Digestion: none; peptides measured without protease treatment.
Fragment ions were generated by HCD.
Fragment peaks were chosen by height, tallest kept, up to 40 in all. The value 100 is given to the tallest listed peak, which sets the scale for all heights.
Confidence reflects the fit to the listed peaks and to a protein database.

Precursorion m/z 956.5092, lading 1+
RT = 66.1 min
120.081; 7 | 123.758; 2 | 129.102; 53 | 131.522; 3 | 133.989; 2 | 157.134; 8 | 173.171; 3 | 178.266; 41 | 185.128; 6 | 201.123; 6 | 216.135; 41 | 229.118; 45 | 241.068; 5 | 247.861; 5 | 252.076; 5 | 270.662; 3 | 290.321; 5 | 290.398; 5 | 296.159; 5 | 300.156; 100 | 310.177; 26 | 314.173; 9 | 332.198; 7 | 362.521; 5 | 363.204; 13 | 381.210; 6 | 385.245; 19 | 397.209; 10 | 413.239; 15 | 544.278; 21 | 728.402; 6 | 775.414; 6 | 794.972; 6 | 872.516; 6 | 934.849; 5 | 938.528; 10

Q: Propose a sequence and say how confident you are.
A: VEAIFSKY, 98%

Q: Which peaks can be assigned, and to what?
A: 120.081 is immonium F; 157.134 is AI-CO internal; 185.128 is AI internal; 201.123 is a2; 216.135 is SK internal; 229.118 is b2; 296.159 is EAI-H2O internal; 300.156 is b3; 310.177 is y2; 314.173 is EAI internal; 332.198 is AIF internal; 363.204 is FSK internal; 385.245 is a4; 397.209 is y3; 413.239 is b4; 544.278 is y4; 728.402 is y6

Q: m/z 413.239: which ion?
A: Identity of m/z 413.239: b4 - the first 4 residues (VEAI), charge 1+.

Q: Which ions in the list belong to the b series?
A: b2, b3 and b4.

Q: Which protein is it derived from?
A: Heterogeneous nuclear ribonucleoprotein C-like 1 (HNRNPCL1, O60812), residues 33 to 40 (shared; other genes: 3).